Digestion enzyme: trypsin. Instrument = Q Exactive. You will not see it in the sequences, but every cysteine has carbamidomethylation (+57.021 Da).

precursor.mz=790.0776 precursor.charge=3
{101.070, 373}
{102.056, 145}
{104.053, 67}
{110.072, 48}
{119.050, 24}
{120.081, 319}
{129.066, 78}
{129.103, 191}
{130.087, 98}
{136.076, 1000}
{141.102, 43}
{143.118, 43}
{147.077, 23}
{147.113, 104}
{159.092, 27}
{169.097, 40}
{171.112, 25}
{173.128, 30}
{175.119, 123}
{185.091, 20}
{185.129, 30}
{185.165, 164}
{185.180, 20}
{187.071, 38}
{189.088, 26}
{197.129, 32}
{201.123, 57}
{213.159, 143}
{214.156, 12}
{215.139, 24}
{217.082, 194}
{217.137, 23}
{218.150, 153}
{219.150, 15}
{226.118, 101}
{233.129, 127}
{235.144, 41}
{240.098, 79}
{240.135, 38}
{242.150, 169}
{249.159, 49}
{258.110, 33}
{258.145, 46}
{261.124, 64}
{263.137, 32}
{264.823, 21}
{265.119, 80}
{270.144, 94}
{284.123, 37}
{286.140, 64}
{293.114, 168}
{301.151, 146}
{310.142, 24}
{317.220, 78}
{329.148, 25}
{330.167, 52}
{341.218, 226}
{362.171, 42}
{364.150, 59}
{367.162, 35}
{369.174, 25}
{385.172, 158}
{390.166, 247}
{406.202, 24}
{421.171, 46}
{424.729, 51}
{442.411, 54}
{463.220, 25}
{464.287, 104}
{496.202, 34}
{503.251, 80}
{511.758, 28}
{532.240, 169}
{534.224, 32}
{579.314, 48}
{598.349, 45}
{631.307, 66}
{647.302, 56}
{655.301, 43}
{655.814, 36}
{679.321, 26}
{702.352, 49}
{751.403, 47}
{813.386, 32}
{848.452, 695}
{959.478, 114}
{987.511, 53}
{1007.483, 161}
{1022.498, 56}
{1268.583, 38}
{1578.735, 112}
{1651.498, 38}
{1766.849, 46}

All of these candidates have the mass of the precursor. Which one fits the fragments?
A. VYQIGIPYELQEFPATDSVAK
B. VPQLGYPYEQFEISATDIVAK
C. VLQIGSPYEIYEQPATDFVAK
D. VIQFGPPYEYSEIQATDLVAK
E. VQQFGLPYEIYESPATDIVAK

The answer is C. A count of matched b and y ions gives 4 for A, 5 for B, 11 for C, 5 for D and 4 for E.

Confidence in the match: 99%
Labelled peaks: 101.070: imm(Q); 102.056: imm(E); 120.081: imm(F); 129.103: y1-H2O+; 130.087: y1-NH3+; 136.076: imm(Y); 141.102: PA-CO internal; 143.118: IG-CO internal; 147.113: y1+; 169.097: PA internal; 171.112: IG internal; 185.091: SP internal; 185.165: a2+; 189.088: TD-CO internal; 201.123: y2-NH3+; 213.159: b2+; 214.156: LQ-CO internal; 217.082: TD internal; 218.150: y2+; 226.118: QP internal; 233.129: PY-CO internal; 240.098: EQ-H2O internal; 240.135: IGS-H2O internal; 242.150: LQ internal; 258.110: EQ internal; 258.145: IGS internal; 261.124: PY internal; 265.119: YE-CO internal; 270.144: PAT internal; 293.114: YE internal; 317.220: y3+; 341.218: b3+; 362.171: DFV internal; 364.150: TDF internal; 385.172: PATD internal; 390.166: PYE internal; 421.171: YEQ internal; 424.729: y8++; 463.220: TDFV internal; 464.287: y4+; 503.251: PYEI internal; 532.240: PATDF internal; 579.314: y5+; 631.307: PATDFV internal; 751.403: y7+; 848.452: y8+; 959.478: y9-NH3+; 987.511: b9+